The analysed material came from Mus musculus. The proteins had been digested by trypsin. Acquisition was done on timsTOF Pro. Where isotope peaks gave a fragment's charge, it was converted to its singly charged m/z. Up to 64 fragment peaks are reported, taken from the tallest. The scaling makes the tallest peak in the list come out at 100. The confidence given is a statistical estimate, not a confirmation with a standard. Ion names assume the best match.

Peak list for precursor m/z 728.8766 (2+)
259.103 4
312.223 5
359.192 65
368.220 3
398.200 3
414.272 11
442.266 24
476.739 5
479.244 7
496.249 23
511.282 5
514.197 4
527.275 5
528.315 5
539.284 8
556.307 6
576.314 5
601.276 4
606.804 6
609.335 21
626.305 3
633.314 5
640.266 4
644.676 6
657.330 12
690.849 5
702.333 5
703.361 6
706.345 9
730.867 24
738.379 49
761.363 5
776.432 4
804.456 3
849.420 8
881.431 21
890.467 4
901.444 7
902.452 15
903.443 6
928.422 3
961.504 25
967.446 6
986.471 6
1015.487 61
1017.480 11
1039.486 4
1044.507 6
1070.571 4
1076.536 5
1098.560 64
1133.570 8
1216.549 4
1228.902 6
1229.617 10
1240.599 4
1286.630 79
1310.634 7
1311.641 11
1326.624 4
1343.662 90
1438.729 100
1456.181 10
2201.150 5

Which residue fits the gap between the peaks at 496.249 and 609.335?
For a gap of 113.086, the match is leucine or isoleucine (L/I), with residue mass 113.084.

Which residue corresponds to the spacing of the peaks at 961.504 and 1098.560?
The observed gap, 137.056, agrees with the residue mass of histidine (H), 137.059.

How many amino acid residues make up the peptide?
The peptide is 12 residues long.

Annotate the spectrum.
ion	m/z
y3	359.19
a4	414.27
b4	442.27
y4	496.25
a5	528.32
b5-NH3	539.28
b5	556.31
y9-NH3++	606.80
y5	609.34
y6	738.38
y7	901.44
b8	961.50
y8	1015.49
b9	1098.56
y9	1229.62
y10	1286.63
b11	1310.63
b11 iso1	1311.64
y11-NH3	1326.62
y11	1343.66

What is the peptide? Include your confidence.
LGGK(hib)NYELHPDK [90%]

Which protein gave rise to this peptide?
Cathepsin D (Ctsd, P18242), residues 340 to 351; number of other genes with the same peptide: 1.

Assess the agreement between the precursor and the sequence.
From the calculated m/z, 728.8752, an error of +2.0 ppm follows.

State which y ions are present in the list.
y3, y4, y5, y6, y7, y8, y9, y10 and y11.